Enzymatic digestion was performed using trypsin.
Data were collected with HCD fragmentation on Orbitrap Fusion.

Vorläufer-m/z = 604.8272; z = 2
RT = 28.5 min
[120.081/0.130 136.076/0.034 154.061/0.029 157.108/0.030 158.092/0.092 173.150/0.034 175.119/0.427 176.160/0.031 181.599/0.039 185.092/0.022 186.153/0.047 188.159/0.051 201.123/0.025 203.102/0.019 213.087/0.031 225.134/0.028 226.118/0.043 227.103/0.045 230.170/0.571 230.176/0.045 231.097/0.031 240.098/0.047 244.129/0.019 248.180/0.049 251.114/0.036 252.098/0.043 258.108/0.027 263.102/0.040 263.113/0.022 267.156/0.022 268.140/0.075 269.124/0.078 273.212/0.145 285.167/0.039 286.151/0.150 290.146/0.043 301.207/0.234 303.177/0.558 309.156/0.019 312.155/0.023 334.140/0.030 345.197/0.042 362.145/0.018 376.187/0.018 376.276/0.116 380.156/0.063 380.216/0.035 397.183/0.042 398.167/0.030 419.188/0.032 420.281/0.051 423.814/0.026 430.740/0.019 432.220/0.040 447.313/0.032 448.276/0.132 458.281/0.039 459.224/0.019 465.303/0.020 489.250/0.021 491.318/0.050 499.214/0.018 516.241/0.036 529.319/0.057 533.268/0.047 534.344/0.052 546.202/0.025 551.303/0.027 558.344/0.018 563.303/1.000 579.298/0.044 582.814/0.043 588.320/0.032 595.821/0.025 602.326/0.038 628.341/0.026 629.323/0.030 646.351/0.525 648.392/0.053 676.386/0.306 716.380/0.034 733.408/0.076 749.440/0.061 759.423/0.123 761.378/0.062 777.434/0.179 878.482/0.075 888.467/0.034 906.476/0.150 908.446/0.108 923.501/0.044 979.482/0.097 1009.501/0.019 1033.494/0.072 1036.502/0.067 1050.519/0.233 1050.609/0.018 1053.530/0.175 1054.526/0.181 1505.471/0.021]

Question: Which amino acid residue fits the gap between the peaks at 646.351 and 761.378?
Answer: The peaks are 115.027 apart, matching aspartate (D) with residue mass 115.027.

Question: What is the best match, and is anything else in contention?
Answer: (tmt)-AFDLTEQR, high, 99%

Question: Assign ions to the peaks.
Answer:
| m/z | ion |
|---|---|
| 120.081 | immonium F |
| 157.108 | y1-H2O |
| 158.092 | y1-NH3 |
| 175.119 | y1 |
| 203.102 | internal TE-CO |
| 213.087 | internal TE-H2O |
| 230.170 | tag ion |
| 231.097 | internal TE |
| 240.098 | internal EQ-H2O |
| 258.108 | internal EQ |
| 263.102 | internal FD |
| 273.212 | a1 |
| 285.167 | y2-H2O |
| 286.151 | y2-NH3 |
| 301.207 | b1 |
| 303.177 | y2 |
| 376.187 | internal FDL |
| 420.281 | a2 |
| 432.220 | y3 |
| 448.276 | b2 |
| 516.241 | y4-NH3 |
| 533.268 | y4 |
| 563.303 | b3 |
| 595.821 | prec-H2O 2+ |
| 628.341 | y5-H2O |
| 629.323 | y5-NH3 |
| 646.351 | y5 |
| 648.392 | a4 |
| 676.386 | b4 |
| 749.440 | a5 |
| 759.423 | b5-H2O |
| 761.378 | y6 |
| 777.434 | b5 |
| 878.482 | a6 |
| 888.467 | b6-H2O |
| 906.476 | b6 |
| 908.446 | y7 |